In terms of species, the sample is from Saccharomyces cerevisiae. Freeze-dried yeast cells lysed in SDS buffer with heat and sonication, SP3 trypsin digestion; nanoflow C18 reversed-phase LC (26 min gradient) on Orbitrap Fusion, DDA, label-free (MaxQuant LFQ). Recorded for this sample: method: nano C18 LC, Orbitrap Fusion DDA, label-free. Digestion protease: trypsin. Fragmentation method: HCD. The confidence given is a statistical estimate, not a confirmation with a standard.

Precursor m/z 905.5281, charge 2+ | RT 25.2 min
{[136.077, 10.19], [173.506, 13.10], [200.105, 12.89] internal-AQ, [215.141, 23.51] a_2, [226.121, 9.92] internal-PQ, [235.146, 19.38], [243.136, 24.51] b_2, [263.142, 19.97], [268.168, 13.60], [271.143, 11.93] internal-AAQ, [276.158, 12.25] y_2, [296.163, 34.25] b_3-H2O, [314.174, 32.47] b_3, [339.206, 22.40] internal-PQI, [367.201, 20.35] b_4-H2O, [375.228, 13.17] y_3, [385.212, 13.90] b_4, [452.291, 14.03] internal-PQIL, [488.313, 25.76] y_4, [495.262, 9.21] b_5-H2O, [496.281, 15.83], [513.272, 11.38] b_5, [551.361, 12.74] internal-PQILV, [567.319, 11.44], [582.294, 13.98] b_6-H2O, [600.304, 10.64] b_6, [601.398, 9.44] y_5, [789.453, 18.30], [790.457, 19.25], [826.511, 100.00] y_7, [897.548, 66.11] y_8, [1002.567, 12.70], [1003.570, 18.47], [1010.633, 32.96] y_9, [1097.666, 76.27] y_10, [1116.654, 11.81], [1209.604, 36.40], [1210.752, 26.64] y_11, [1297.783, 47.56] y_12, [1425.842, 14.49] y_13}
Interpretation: ELAAQSLSLAPQILVEK - 99%
Elemental formula: C81H140N20O26 | Mass error: +9.3 ppm | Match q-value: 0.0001 | From protein: Carbamoyl phosphate synthase arginine-specific large chain (CPA2, P03965) | Location: 211-227 | Protein's organism: Saccharomyces cerevisiae | Measured neutral mass: 1809.042 Da